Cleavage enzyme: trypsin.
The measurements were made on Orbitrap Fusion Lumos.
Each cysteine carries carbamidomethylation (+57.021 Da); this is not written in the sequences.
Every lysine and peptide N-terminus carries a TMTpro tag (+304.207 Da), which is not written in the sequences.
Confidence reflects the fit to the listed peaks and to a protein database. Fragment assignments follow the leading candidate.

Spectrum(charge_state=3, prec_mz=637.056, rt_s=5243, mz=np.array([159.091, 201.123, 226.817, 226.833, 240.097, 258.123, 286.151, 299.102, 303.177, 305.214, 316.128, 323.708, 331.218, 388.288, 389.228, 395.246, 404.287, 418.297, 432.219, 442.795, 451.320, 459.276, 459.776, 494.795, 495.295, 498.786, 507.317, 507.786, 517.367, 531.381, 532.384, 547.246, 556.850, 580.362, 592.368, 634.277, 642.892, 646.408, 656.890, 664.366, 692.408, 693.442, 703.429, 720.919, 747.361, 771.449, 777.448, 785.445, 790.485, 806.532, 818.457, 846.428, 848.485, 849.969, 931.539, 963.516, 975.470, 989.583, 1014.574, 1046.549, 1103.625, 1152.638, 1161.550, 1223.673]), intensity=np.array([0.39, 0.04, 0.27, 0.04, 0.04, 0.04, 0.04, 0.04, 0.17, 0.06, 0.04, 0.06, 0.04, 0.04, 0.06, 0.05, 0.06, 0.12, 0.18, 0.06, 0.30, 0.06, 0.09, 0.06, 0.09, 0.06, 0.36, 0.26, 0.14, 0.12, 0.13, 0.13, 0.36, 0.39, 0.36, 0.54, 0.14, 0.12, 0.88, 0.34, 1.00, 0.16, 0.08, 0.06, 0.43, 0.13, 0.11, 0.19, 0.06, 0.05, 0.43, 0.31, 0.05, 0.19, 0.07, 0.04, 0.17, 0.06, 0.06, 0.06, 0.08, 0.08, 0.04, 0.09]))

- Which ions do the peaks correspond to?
  305.214 [whole tag], 418.297 [b1], 451.320 [y1], 517.367 [b2], 580.362 [y2], 646.408 [b3], 693.442 [y3], 703.429 [b4], 806.532 [y4], 818.457 [b5], 931.539 [b6], 1014.574 [b7-H2O], 1103.625 [b8]

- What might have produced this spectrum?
  LVEGDLTALIEK, probability 0.99
Probable second peptide in the scan: FKEVAEAWEVLSDEQR (4+, m/z 636.84): 303.177 [y2], 432.219 [y3], 547.246 [y4], 634.277 [y5], 747.361 [y6], 846.428 [y7], 975.470 [y8], 1161.550 [y9]